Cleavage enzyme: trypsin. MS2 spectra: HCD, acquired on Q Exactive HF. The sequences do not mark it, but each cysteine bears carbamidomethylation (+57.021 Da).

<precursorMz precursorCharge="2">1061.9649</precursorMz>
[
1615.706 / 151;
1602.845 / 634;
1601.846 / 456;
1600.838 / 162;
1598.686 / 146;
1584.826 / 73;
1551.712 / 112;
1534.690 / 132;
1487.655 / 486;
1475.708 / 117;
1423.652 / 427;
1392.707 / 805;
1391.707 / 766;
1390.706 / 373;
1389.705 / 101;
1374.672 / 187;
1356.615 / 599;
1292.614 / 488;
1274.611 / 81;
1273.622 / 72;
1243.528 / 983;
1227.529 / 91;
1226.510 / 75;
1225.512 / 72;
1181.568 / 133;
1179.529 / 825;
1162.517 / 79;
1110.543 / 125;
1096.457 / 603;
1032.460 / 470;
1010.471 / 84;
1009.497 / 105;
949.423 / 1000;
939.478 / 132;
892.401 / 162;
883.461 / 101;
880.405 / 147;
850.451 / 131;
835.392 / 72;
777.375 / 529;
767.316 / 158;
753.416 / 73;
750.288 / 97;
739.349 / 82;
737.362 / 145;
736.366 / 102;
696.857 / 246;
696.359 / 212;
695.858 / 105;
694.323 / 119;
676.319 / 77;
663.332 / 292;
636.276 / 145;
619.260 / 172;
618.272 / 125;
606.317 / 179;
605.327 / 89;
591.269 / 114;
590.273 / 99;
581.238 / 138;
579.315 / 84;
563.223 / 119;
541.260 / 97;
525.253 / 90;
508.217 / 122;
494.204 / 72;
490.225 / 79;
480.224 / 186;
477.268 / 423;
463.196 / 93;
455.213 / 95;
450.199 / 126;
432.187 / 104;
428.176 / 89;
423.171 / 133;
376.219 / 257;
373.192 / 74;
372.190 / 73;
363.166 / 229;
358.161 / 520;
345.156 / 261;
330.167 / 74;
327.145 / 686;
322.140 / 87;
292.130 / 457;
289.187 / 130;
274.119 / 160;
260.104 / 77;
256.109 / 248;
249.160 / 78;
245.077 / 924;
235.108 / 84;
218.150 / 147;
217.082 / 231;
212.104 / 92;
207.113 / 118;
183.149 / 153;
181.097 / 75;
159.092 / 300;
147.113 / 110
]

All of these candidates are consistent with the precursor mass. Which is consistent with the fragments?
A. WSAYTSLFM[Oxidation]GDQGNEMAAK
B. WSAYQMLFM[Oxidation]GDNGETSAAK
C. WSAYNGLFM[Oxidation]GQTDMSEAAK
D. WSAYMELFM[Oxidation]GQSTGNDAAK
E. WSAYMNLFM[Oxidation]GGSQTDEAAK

B

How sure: high
Ion assignments: y10 = 949.423, y12 = 1243.528, y12-CH4SO = 1179.529, b3-H2O = 327.145, y11 = 1096.457, y13 = 1356.615, y8 = 777.375, y13-CH4SO = 1292.614, y14 = 1487.655, y11-CH4SO = 1032.460, y14-CH4SO = 1423.652, y5 = 477.268, W immonium = 159.092, y7 = 663.332, b3 = 345.156, y4 = 376.219, b2-H2O = 256.109, internal AYQ = 363.166, a4 = 480.224, y9 = 892.401, b2 = 274.119, b6 = 767.316, y15 = 1615.706, y2 = 218.150, b7 = 880.405, y15-NH3 = 1598.686, b5 = 636.276, internal YQM = 423.171, y3 = 289.187, internal SAYQ = 450.199, b5-H2O = 618.272, b4 = 508.217, y15-CH4SO = 1551.712, y1 = 147.113, b6-NH3 = 750.288, internal SAY = 322.140, y12-NH3 = 1226.510, internal QML = 373.192, internal AYQM = 494.204, y12-H2O = 1225.512